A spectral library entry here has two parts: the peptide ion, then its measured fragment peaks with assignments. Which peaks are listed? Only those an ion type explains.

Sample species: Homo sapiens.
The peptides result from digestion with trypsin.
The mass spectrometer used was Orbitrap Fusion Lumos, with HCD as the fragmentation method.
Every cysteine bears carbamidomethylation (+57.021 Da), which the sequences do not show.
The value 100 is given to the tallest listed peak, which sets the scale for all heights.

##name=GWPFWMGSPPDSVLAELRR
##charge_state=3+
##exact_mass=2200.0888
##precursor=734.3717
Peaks
120.081 12 = immonium F | 159.091 12 = immonium W | 175.118 12 = y1+ | 216.112 6 = a2+ | 244.108 11 = b2+ | 371.228 6 = internal SVLA | 431.208 23 = internal WPF | 472.288 17 = y8++ | 626.853 30 = y11++ | 653.335 10 = y17+++ |
670.370 12 = y12++ | 698.880 84 = y13++ | 764.400 57 = y14++ | 857.440 100 = y15++ | 930.975 30 = y16++ | 979.496 25 = y17++
Probability correct: 0.99

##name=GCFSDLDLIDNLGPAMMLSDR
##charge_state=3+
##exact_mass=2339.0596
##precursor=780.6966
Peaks
120.080 17 = immonium F | 127.086 3 = internal GP-CO | 141.102 4 = internal PA-CO | 155.081 6 = internal GP | 169.097 8 = internal PA | 175.119 14 = y1+ | 190.064 5 = a2+ | 199.180 5 = internal LI-CO | 200.139 4 = internal NL-CO | 201.123 6 = internal LS |
218.059 22 = b2+ | 226.118 5 = internal GPA | 227.175 4 = internal LI | 228.134 4 = internal NL | 229.118 8 = internal DL | 230.077 9 = internal DN | 290.146 3 = y2+ | 300.137 3 = internal PAM | 342.202 5 = internal LDL | 343.161 8 = internal IDN |
344.145 3 = internal DLD | 365.127 5 = b3+ | 377.177 14 = y3+ | 431.177 5 = internal SDLD | 460.720 19 = y8++ | 489.230 6 = y9++ | 490.262 18 = y4+ | 544.262 6 = internal PAMML | 549.177 3 = b5-H2O+ | 621.303 28 = y5+ |
680.271 6 = b6+ | 752.343 32 = y6+ | 777.288 6 = b7-H2O+ | 795.298 9 = b7+ | 823.380 17 = y7+ | 890.370 6 = b8-H2O+ | 908.382 12 = b8+ | 920.432 74 = y8+ | 977.454 100 = y9+ | 1003.450 3 = b9-H2O+ |
1021.466 7 = b9+ | 1090.537 9 = y10+ | 1136.494 4 = b10+ | 1204.581 8 = y11+ | 1233.519 4 = b11-NH3+ | 1250.534 6 = b11+ | 1302.583 4 = y12-NH3+ | 1319.608 14 = y12+ | 1363.617 3 = b12+ | 1432.695 4 = y13+
Probability correct: 0.99

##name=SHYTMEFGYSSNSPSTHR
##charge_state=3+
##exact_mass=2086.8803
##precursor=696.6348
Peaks
120.080 19 = immonium F | 136.075 78 = immonium Y | 175.118 37 = y1+ | 197.103 15 = a2+ | 202.082 10 = internal SN | 225.098 83 = b2+ | 233.094 9 = internal TM | 289.115 8 = internal SSN | 299.158 19 = y5++ | 312.177 11 = y2+ |
388.160 21 = b3+ | 399.693 7 = y7++ | 477.193 8 = b8++ | 486.728 14 = y9++ | 489.209 20 = b4+ | 500.258 11 = y4+ | 525.201 11 = internal YTME | 597.310 100 = y5+ | 602.242 20 = b10++ | 620.248 7 = b5+ |
670.305 10 = y12++ | 684.341 43 = y6+ | 749.291 39 = b6+ | 798.385 46 = y7+ | 885.417 51 = y8+ | 896.359 20 = b7+ | 923.397 7 = y16-H2O++ | 923.891 14 = y16-NH3++ | 932.396 18 = y16++ | 935.372 10 = b8-H2O+ |
953.382 73 = b8+ | 955.422 14 = y9-NH3+ | 972.448 74 = y9+ | 1116.444 21 = b9+ | 1135.511 15 = y10+ | 1192.533 33 = y11+ | 1339.598 12 = y12+
Probability correct: 0.99